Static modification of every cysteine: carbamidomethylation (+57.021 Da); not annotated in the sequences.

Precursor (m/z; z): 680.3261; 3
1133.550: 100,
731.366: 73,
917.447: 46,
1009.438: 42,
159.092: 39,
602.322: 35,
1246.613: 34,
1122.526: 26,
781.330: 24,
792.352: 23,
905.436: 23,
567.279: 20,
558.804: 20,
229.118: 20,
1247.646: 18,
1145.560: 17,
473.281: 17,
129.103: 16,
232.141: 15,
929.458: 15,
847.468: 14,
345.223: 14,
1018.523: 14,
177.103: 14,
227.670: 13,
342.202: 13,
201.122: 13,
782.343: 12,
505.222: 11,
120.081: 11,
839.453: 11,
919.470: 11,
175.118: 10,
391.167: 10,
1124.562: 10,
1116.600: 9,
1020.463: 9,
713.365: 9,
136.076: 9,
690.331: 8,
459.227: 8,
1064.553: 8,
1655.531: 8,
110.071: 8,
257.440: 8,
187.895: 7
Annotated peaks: y1 +R at 175.118, y2 +G at 232.141, y3 +L at 345.223, y4 +Q at 473.281, y5 +E at 602.322, y6 +E at 731.366, y7 +W at 917.447, y7²⁺ at 459.227, y9 +DL at 1145.560, b7 at 781.330, b7²⁺ at 391.167, b9 +LD at 1009.438, b9²⁺ at 505.222, b10 +L at 1122.526, y6-H2O at 713.365, internal LD-CO at 201.122, internal LD at 229.118, internal LDL at 342.202, Imm-H at 110.071, Imm-W at 159.092
Best candidate: LHCPSDALDLWEEQLGR
How sure: near certain, 99%
PTMs: only the fixed ones | Chemical formula: C88H135N25O29S | Calculated mass: 2037.9578 Da | Explained intensity: 50% | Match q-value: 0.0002

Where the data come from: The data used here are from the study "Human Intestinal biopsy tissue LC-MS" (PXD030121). Derived from Homo sapiens. Digested with trypsin. Mass spectrometer: Orbitrap Exploris 480. Fragmentation method: HCD.